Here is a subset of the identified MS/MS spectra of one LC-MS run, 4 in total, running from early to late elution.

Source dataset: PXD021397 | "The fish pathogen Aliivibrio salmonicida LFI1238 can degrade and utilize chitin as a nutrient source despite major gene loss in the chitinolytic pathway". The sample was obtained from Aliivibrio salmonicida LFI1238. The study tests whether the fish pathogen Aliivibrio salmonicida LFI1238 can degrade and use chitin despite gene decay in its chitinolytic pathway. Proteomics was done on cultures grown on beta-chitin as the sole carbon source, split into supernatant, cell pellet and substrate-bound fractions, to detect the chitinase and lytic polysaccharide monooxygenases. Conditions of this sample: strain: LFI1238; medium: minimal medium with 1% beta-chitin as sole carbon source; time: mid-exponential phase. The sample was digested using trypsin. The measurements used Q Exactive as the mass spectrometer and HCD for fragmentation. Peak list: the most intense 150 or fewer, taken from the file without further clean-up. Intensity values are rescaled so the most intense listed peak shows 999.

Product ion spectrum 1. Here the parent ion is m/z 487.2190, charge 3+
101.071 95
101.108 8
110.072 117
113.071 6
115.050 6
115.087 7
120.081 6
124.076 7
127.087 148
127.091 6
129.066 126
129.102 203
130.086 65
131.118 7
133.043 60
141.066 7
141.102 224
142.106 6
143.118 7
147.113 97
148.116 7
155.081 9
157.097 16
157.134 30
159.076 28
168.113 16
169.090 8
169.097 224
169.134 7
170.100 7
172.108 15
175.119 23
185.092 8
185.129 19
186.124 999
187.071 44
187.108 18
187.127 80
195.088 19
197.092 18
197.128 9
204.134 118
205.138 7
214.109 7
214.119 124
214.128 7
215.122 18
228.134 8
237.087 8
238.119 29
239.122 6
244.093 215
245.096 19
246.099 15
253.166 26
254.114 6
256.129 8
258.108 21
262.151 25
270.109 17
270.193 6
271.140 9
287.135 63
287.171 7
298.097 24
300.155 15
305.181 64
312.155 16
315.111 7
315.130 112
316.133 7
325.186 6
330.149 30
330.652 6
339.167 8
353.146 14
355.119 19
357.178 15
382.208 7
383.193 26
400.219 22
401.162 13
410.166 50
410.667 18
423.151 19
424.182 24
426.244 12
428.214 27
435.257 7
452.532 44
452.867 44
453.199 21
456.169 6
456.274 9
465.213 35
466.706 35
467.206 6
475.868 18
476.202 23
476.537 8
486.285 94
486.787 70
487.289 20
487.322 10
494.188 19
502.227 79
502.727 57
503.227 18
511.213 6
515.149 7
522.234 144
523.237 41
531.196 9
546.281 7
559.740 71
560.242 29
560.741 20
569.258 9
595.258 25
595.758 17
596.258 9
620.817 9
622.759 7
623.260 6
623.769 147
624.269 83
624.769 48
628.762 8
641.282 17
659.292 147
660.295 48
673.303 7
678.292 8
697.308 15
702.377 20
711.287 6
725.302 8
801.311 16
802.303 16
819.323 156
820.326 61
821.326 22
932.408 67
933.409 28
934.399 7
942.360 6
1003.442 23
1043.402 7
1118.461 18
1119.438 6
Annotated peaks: y1 +K = 147.113; y2 +G = 204.134; y3 +T = 305.181; y4 +C[Carbamidomethyl] = 465.213; y5 +G = 522.234; y6 +H = 659.292; y6²⁺ = 330.149; y7 +C[Carbamidomethyl] = 819.323; y7²⁺ = 410.166; y8 +L = 932.408; y8²⁺ = 466.706; y9 +A = 1003.442; y9²⁺ = 502.227; y10²⁺ +D = 559.740; y11²⁺ +A = 595.258; y12²⁺ +G = 623.769; y13²⁺ +V = 673.303; b2 +NV = 214.119; b3 +G = 271.140; b12²⁺ = 628.762; y1-H2O = 129.102; y1-NH3 = 130.086; y2-NH3 = 187.108; y3-H2O = 287.171; y6-H2O = 641.282; y7-H2O = 801.311; y7-NH3 = 802.303; y7-H2O²⁺ = 401.162; b2-NH3 = 197.092; b3-NH3 = 254.114; b6-NH3 = 511.213; a2 = 186.124; internal GA-CO = 101.071; internal GA = 129.066; internal TG-H2O = 141.066; internal VG = 157.097; internal AL-CO = 157.134; internal TG = 159.076; internal AL = 185.129; internal AD = 187.071; internal HG = 195.088; internal VGA = 228.134; internal GAD = 244.093; internal ADA = 258.108; internal C[Carbamidomethyl]H = 298.097; internal DAL = 300.155; internal GADA = 315.130; internal C[Carbamidomethyl]HG = 355.119; internal HGC[Carbamidomethyl]T = 456.169; internal C[Carbamidomethyl]HGC[Carbamidomethyl] = 515.149; Imm-K = 101.108; Imm-H = 110.072; Imm-C(cam) = 133.043; y1 M+1 = 148.116; a2 M+1 = 187.127; y2 M+1 = 205.138; b2 M+1 = 215.122; internal GAD M+1 = 245.096; internal GADA M+1 = 316.133; y6²⁺ M+1 = 330.652; y7²⁺ M+1 = 410.667; y8²⁺ M+1 = 467.206; y9²⁺ M+1 = 502.727; y9²⁺ M+2 = 503.227; y5 M+1 = 523.237; y10²⁺ M+1 = 560.242; y10²⁺ M+2 = 560.741; y11²⁺ M+1 = 595.758; y11²⁺ M+2 = 596.258; y12²⁺ M+1 = 624.269; y12²⁺ M+2 = 624.769; y6 M+1 = 660.295; y7 M+1 = 820.326; y7 M+2 = 821.326; y8 M+1 = 933.409
Peptide call: NVGADALC[Carbamidomethyl]HGC[Carbamidomethyl]TGK, very strong

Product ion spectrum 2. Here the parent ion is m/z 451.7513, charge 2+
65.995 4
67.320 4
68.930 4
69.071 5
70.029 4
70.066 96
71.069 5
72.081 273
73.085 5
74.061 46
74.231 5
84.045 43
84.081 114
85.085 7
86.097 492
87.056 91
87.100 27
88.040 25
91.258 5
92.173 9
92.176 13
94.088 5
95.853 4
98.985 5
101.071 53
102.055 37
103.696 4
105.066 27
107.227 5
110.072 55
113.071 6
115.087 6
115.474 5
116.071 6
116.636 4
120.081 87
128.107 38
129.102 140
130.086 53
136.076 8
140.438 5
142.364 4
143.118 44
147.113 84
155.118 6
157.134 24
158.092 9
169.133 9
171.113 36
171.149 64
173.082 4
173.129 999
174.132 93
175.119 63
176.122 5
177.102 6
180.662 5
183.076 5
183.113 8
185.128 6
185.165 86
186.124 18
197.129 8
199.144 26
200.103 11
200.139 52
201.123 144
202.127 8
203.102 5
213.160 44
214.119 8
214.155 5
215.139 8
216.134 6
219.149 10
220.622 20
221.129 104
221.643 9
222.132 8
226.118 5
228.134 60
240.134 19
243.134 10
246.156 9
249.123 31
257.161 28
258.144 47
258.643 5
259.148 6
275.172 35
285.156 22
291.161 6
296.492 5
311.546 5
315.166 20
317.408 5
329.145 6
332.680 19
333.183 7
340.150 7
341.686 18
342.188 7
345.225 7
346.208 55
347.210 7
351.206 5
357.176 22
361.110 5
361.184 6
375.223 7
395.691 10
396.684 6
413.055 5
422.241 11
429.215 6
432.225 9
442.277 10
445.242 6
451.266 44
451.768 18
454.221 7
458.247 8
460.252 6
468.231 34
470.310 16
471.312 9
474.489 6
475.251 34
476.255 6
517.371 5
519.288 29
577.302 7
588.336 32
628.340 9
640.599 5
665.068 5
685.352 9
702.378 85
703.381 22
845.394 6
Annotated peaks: y1 +K = 147.113; y2 +Q = 275.172; y3 +A = 346.208; y4 +E = 475.251; y5 +L = 588.336; y6 +N = 702.378; b2 +SI = 201.123; b3 +N = 315.166; y1-H2O = 129.102; y1-NH3 = 130.086; y2-H2O = 257.161; y2-NH3 = 258.144; y6-NH3 = 685.352; b2-H2O = 183.113; a2 = 173.129; internal AQ = 200.103; internal IN-CO = 200.139; internal LE-CO = 215.139; internal IN = 228.134; internal LE = 243.134; internal EAQ = 329.145; internal NLE = 357.176; Imm-E-H2O = 84.045; Imm-K-NH3 = 84.081; Imm-L/I = 86.097; Imm-N = 87.056; Imm-Q = 101.071; Imm-E = 102.055; Imm-K-NH3 M+1 = 85.085; Imm-L/I M+1 = 87.100; a2 M+1 = 174.132; b2 M+1 = 202.127; y2-NH3 M+1 = 259.148; y3 M+1 = 347.210; y4 M+1 = 476.255; y6 M+1 = 703.381
Peptide call: SINLEAQK, very strong

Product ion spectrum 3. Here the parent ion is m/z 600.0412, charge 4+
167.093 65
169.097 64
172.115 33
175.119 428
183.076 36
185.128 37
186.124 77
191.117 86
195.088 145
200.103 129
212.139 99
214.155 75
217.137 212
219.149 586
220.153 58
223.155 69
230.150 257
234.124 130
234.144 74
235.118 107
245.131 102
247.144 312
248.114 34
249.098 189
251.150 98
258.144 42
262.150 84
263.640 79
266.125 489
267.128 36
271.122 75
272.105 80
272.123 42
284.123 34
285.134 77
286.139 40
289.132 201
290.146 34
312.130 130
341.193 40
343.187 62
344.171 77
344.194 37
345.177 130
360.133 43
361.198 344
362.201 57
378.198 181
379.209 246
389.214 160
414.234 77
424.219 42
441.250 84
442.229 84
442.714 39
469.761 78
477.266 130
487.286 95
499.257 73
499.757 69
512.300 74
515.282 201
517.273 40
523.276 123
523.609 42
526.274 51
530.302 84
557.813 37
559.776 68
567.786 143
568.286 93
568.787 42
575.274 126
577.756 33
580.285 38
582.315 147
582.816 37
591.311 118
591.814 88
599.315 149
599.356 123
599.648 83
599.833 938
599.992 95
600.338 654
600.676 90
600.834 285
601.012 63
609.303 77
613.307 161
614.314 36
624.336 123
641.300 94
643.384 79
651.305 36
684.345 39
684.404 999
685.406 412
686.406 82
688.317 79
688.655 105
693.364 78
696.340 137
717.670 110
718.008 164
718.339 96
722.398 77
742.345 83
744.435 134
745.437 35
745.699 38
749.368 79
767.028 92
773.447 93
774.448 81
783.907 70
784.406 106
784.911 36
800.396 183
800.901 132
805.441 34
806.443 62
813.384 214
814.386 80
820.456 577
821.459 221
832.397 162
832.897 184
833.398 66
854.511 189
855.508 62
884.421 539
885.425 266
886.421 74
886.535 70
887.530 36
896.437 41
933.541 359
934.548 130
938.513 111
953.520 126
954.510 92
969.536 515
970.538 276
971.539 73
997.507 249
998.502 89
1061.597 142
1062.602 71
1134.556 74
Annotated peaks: y1 +R = 175.119; y2 +D = 290.146; y3 +V = 389.214; y4 +H = 526.274; y4²⁺ = 263.640; y5 +S = 613.307; y6 +E = 742.345; y7 +A = 813.384; y8 +A = 884.421; y8²⁺ = 442.714; y9 +L = 997.507; y9²⁺ = 499.257; y10 +H = 1134.556; y10²⁺ = 567.786; y11²⁺ +M[Oxidation] = 641.300; y15²⁺ = 832.397; y16²⁺ +K = 896.437; y17³⁺ +C[Carbamidomethyl] = 651.305; y19³⁺ +AQ = 717.670; y20⁴⁺ +F = 575.274; b2 +VF = 247.144; y11-CH4SO²⁺ = 609.303; y15-CH4SO²⁺ = 800.396; a2 = 219.149; internal AAE = 272.123; internal PDA = 284.123; internal DAV = 286.139; internal AQC[Carbamidomethyl] = 360.133; a2 M+1 = 220.153; y9²⁺ M+1 = 499.757; y10²⁺ M+1 = 568.286; y10²⁺ M+2 = 568.787; y5 M+1 = 614.314; y19³⁺ M+1 = 718.008; y19³⁺ M+2 = 718.339; y15-CH4SO²⁺ M+1 = 800.901; y7 M+1 = 814.386; y15²⁺ M+1 = 832.897; y15²⁺ M+2 = 833.398; y8 M+1 = 885.425; y8 M+2 = 886.421; y9 M+1 = 998.502
Peptide call: VFAQC[Carbamidomethyl]KPDAVM[Oxidation]HLAAESHVDR, very strong
Looks chimeric with: TKDGIPAIVER [z=2] - b2 = 230.150; b3 = 345.177; b5 = 515.282; y6 = 684.404; y8 = 854.511; y9 = 969.536

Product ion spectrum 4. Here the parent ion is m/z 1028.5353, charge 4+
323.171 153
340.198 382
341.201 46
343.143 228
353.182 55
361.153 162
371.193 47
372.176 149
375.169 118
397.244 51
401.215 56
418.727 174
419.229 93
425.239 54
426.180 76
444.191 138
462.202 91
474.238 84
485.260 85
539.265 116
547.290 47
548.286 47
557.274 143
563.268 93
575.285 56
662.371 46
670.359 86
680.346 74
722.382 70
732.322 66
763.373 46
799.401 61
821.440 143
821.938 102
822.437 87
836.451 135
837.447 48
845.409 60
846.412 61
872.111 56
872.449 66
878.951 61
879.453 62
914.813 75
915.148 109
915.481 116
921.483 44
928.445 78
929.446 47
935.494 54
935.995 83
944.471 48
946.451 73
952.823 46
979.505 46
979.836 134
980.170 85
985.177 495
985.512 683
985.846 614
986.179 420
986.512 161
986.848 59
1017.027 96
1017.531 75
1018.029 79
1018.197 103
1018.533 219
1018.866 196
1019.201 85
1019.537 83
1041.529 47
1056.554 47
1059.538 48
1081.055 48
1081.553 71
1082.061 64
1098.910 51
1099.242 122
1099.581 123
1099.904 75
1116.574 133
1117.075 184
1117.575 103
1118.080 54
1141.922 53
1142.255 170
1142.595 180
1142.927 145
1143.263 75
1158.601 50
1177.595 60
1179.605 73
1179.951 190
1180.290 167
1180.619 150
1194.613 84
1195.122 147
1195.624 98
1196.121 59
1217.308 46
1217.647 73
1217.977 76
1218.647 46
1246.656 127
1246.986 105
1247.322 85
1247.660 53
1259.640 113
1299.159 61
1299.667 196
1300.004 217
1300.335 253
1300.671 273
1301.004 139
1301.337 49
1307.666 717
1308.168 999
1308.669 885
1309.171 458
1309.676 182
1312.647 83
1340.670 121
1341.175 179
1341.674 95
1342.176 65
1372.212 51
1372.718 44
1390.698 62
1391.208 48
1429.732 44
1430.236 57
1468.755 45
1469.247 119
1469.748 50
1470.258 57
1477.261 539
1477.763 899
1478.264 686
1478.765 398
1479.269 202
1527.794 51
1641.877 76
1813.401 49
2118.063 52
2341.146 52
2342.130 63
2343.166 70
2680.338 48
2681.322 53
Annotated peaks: y6 = 680.346; y7 +R = 836.451; y7²⁺ = 418.727; y14 = 1641.877; y14²⁺ = 821.440; y15²⁺ +D = 878.951; y16²⁺ +L = 935.494; y17²⁺ +Y = 1017.027; y18²⁺ +Q = 1081.055; y19²⁺ +A = 1116.574; y21²⁺ +GV = 1194.613; y23²⁺ +PE = 1307.666; y23³⁺ = 872.111; y24³⁺ +K = 914.813; y25³⁺ +N = 952.823; y26²⁺ +P = 1477.261; y26³⁺ = 985.177; y27³⁺ +V = 1018.197; y29³⁺ +EL = 1098.910; y30³⁺ +E = 1141.922; y31³⁺ +L = 1179.605; y32³⁺ +L = 1217.308; y34³⁺ +C[Carbamidomethyl]S = 1299.667; b3 +TIC[Carbamidomethyl] = 375.169; b4 +S = 462.202; b5 +L = 575.285; b8 +LEE = 946.451; b9 +L = 1059.538; b10 +V = 1158.601; y23-NH3²⁺ = 1299.159; y26-NH3²⁺ = 1468.755; b4-H2O = 444.191; b5-H2O = 557.274; b6-H2O = 670.359; b7-H2O = 799.401; b8-H2O = 928.445; b9-H2O = 1041.529; a5 = 547.290; internal PNK = 340.198; internal IC[Carbamidomethyl]S-H2O = 343.143; internal IC[Carbamidomethyl]S = 361.153; internal LEE = 372.176; internal IC[Carbamidomethyl]SL = 474.238; internal LLEE = 485.260; internal PNK M+1 = 341.201; y7²⁺ M+1 = 419.229; y14²⁺ M+1 = 821.938; y14²⁺ M+2 = 822.437; y23³⁺ M+1 = 872.449; y15²⁺ M+1 = 879.453; y24³⁺ M+1 = 915.148; y24³⁺ M+2 = 915.481; b8-H2O M+1 = 929.446; y16²⁺ M+1 = 935.995; y26³⁺ M+1 = 985.512; y26³⁺ M+2 = 985.846; y26³⁺ M+3 = 986.179; y17²⁺ M+1 = 1017.531; y17²⁺ M+2 = 1018.029; y27³⁺ M+1 = 1018.533; y27³⁺ M+2 = 1018.866; y27³⁺ M+3 = 1019.201; y18²⁺ M+1 = 1081.553; y18²⁺ M+2 = 1082.061; y29³⁺ M+1 = 1099.242; y29³⁺ M+2 = 1099.581; y19²⁺ M+1 = 1117.075; y19²⁺ M+2 = 1117.575; y19²⁺ M+3 = 1118.080; y30³⁺ M+1 = 1142.255; y30³⁺ M+2 = 1142.595; y30³⁺ M+3 = 1142.927; y21²⁺ M+1 = 1195.122; y21²⁺ M+2 = 1195.624; y21²⁺ M+3 = 1196.121; y32³⁺ M+1 = 1217.647; y32³⁺ M+2 = 1217.977; y34³⁺ M+1 = 1300.004; y34³⁺ M+2 = 1300.335; y34³⁺ M+3 = 1300.671; y23²⁺ M+1 = 1308.168; y23²⁺ M+2 = 1308.669; y23²⁺ M+3 = 1309.171; y26-NH3²⁺ M+1 = 1469.247; y26-NH3²⁺ M+2 = 1469.748; y26-NH3²⁺ M+3 = 1470.258; y26²⁺ M+1 = 1477.763; y26²⁺ M+2 = 1478.264; y26²⁺ M+3 = 1478.765
Peptide call: TIC[Carbamidomethyl]SLLEELVPNKPEGVAQYLDLITYVTDRPGHDVR, very strong